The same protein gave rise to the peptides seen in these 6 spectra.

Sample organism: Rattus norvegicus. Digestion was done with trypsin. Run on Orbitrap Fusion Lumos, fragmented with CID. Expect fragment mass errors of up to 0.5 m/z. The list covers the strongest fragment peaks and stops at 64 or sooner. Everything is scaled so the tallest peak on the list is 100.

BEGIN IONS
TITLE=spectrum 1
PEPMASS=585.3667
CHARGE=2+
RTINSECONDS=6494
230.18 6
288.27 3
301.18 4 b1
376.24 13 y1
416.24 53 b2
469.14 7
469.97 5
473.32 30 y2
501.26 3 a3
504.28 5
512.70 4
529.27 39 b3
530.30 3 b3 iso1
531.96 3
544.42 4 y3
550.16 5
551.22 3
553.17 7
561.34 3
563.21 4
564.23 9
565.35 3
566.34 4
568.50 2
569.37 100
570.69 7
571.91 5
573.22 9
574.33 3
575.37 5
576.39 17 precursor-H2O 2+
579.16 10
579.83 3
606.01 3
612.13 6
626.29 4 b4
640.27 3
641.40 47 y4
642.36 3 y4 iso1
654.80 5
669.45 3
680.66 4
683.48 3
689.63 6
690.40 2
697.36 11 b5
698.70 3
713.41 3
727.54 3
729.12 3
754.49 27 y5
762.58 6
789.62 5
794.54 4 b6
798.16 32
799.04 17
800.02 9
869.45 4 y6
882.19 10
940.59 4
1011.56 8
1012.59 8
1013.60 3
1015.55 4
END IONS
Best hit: (tmt)-ADIPAPK(tmt) (0.99)

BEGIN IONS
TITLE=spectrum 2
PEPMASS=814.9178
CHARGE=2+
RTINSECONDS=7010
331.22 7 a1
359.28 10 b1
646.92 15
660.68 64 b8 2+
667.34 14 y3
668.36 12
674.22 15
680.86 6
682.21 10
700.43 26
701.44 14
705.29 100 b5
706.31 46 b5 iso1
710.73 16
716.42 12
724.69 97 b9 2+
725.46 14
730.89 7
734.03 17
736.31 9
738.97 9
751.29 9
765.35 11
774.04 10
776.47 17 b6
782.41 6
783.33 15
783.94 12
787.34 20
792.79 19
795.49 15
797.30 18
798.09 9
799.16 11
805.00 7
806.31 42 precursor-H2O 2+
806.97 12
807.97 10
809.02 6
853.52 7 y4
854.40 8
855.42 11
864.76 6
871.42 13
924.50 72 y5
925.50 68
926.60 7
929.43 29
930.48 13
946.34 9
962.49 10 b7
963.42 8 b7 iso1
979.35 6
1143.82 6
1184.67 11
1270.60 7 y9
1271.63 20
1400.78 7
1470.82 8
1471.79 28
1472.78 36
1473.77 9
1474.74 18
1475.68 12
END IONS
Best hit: (tmt)-ESGSDAWK(tmt)QY (0.98)

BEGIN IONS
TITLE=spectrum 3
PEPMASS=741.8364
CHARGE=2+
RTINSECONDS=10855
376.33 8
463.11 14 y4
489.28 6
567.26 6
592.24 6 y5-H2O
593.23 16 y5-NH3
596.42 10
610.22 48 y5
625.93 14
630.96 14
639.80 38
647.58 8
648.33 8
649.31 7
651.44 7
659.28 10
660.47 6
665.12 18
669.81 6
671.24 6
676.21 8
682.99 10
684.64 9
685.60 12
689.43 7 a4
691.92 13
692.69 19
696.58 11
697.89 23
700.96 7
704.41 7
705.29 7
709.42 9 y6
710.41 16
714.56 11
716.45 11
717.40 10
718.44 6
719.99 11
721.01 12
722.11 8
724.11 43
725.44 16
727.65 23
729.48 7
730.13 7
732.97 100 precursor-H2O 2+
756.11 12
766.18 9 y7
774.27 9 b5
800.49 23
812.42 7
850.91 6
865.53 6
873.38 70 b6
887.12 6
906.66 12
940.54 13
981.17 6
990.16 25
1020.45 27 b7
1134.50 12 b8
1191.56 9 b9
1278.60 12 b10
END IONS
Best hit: (tmt)-EDNEGVFNGSW (0.99)

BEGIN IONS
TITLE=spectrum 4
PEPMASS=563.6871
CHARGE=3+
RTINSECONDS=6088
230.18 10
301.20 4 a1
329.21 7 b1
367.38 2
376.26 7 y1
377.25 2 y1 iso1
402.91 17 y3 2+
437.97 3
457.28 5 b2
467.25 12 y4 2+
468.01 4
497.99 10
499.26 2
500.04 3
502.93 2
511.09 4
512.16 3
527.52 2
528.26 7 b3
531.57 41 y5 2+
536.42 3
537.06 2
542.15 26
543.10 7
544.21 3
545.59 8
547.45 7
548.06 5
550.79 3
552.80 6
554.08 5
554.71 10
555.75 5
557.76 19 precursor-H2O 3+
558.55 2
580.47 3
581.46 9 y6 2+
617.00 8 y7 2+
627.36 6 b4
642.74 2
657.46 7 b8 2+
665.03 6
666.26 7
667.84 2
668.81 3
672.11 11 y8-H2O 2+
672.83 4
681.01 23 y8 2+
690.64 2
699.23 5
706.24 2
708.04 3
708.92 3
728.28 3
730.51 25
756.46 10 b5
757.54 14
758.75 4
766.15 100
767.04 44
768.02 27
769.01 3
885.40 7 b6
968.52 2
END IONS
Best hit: (tmt)-VQAVEEAK(tmt)K(tmt) (0.99)

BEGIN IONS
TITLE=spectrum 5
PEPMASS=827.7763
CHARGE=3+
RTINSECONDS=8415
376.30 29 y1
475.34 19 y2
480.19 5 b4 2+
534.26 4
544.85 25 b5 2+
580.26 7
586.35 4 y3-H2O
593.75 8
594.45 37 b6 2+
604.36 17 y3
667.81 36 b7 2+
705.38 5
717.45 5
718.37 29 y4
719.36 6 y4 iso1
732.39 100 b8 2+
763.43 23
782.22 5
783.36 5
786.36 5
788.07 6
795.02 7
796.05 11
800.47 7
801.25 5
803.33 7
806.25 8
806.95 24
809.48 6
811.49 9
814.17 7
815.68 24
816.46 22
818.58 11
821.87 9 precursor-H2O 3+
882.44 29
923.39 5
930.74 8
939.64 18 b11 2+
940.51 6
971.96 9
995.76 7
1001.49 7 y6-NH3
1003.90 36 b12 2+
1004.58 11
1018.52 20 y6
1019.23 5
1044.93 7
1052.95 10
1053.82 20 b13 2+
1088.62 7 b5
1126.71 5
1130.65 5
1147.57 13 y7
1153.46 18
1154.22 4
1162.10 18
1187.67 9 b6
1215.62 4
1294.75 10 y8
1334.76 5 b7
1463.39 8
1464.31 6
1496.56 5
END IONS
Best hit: (tmt)-K(tmt)NEEEVFEWNNEVK(tmt) (0.99)

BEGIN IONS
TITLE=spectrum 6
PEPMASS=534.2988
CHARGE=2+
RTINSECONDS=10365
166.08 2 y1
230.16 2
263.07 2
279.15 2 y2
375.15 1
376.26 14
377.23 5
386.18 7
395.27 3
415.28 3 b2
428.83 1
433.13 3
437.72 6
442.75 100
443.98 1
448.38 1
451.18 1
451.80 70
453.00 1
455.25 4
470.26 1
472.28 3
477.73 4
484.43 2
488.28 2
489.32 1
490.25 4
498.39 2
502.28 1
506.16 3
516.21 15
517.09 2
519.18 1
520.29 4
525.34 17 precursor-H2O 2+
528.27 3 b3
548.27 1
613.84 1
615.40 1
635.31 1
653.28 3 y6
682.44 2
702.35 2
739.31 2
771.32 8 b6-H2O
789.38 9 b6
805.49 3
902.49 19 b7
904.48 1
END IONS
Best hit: (tmt)-QGLSSSIF (0.98)

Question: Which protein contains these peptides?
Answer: Alpha-aminoadipic semialdehyde dehydrogenase (Aldh7a1, Q64057).

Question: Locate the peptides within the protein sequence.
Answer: EDNEGVFNGSW (49-59), ADIPAPK (103-109), VQAVEEAKK (382-390), KNEEEVFEWNNEVK (439-452), QGLSSSIF (453-460), ESGSDAWKQY (507-516).

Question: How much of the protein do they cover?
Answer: Out of 539 residues, 59; that is 11%.